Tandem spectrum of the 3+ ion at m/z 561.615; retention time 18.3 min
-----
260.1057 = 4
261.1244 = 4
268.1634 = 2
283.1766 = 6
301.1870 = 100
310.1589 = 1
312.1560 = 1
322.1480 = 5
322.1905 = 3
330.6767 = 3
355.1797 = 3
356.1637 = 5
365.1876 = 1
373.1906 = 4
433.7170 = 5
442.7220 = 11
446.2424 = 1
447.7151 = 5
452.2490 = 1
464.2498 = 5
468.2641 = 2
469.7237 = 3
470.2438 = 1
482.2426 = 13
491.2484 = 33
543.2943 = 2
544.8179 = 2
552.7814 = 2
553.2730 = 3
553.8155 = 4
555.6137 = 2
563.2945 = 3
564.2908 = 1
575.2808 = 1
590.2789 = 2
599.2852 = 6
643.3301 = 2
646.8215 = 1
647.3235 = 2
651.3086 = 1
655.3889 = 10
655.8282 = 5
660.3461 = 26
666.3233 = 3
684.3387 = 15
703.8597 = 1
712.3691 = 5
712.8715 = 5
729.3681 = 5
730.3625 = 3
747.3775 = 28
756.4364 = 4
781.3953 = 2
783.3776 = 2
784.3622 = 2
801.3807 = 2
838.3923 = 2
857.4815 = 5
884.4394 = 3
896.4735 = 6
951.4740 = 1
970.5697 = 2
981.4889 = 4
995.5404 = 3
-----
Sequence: QMLLTDPHSPPQYR (0.99)
PTMs: none | Formula: C74H115N21O22S | Share of listed intensity explained: 51% | Cleavages seen: 8 of 13 | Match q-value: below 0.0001 | Protein: Peptidase M13 (HNV28_20450, A0A7Y4MSH9) | Residues: 656-669 | Species: Myxococcus xanthus | Order not fixed by the main ion series: Q1-M2, T5-D6, P11-R14
Fragment assignments: 491.25 (y8^2+), 747.38 (y6), 660.35 (y5), 684.34 (b6-H2O), 482.24 (y8-H2O^2+), 442.72 (y7^2+), 599.29 (y10^2+), 712.87 (y12^2+ isotope), 655.83 (y11^2+), 356.16 (b3-NH3), 729.37 (y6-H2O), 712.37 (y12^2+), 322.15 (int(PHS)), 433.72 (y7-H2O^2+), 260.11 (b2), 981.49 (y8), 373.19 (b3), 563.29 (y4), 355.18 (b3-H2O), 884.44 (y7), 330.68 (y5^2+), 647.32 (y11-H2O^2+ isotope), 468.26 (b4-H2O), 590.28 (y10-H2O^2+), 781.40 (b7-H2O), 555.61 (precursor-H2O^3+), 646.82 (y11-H2O^2+), 703.86 (y12-NH3^2+), 365.19 (y6-H2O^2+)

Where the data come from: Organism of origin: Myxococcus xanthus. Conditions of this sample: material: cells; treatment: biotin 100 µM and cephalexin 35 µg/ml; time: 4 h; medium: 1% CTT liquid medium; extract: streptavidin enrichment of biotinylated proteins, on-bead tryptic digest. The protease used was trypsin. Peptides were fragmented with HCD and the spectra were recorded on Orbitrap Exploris 480.